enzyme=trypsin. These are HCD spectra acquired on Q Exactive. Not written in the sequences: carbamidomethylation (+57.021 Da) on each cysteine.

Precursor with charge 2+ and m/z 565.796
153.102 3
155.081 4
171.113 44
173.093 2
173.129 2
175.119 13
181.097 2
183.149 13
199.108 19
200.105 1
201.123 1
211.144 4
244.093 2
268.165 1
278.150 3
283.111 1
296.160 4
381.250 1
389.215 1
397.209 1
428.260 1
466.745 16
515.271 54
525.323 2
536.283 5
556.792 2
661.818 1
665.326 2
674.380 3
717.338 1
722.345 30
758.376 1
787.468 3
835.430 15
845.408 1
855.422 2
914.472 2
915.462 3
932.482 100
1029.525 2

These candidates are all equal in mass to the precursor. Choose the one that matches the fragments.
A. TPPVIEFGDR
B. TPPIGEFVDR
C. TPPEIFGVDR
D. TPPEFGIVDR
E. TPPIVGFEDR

Option B: TPPIGEFVDR.

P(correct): 99%
Assigned peaks: 175.119 (y1 +R); 389.215 (y3 +VD); 536.283 (y4 +F); 665.326 (y5 +E); 722.345 (y6 +G); 835.430 (y7 +I); 932.482 (y8 +P); 466.745 (y8++); 515.271 (y9++ +P); 199.108 (b2 +TP); 296.160 (b3 +P); 914.472 (y8-H2O); 915.462 (y8-NH3); 181.097 (b2-H2O); 278.150 (b3-H2O); 171.113 (a2); 268.165 (a3); 556.792 (parent-H2O++); 183.149 (internal-PI-CO); 211.144 (internal-PI); 397.209 (internal-PIGE)